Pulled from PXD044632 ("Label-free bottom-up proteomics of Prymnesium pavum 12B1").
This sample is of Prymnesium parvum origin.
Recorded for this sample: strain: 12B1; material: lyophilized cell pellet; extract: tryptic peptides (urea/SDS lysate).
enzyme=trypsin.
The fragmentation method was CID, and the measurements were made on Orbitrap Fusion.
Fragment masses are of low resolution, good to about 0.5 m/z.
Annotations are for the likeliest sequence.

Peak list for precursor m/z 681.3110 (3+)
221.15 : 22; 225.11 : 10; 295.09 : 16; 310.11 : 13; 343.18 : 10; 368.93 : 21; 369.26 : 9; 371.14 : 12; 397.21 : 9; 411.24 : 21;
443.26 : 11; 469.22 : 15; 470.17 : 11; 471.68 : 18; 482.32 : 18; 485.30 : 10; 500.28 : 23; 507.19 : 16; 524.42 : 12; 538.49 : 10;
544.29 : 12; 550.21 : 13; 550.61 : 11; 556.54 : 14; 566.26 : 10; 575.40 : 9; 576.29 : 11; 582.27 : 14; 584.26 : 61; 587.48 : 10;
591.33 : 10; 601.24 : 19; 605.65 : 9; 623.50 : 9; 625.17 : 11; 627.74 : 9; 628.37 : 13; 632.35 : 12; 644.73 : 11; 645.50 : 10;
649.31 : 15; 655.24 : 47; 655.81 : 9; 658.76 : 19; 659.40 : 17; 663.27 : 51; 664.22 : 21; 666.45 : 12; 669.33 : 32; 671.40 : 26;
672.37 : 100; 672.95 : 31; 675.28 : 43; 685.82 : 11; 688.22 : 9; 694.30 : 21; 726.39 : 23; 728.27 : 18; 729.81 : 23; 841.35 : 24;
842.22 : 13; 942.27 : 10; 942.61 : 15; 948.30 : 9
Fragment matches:
y2 +YK: 310.11
y4 +NC(cam): 584.26
y5 +A: 655.24
y6 +A: 726.39
y7 +D: 841.35
y8 +T: 942.27
y11²⁺ +SAY: 632.35
b4: 371.14
b10²⁺: 469.22
b12²⁺ +YT: 601.24
b15²⁺ +DAA: 729.81
y4-H2O: 566.26
b13²⁺ or y12-H2O²⁺: 658.76
b14²⁺ or y13-H2O²⁺: 694.30
parent-H2O³⁺: 675.28
y7 isotope: 842.22
Leading candidate: LVSAHEAASAYTDAANC(cam)YK
Conf.: 0.99
Formula: C87H132N24O31S
Backbone bonds with an ion: 9 of 18
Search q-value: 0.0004
Neutral mass: 2040.911 Da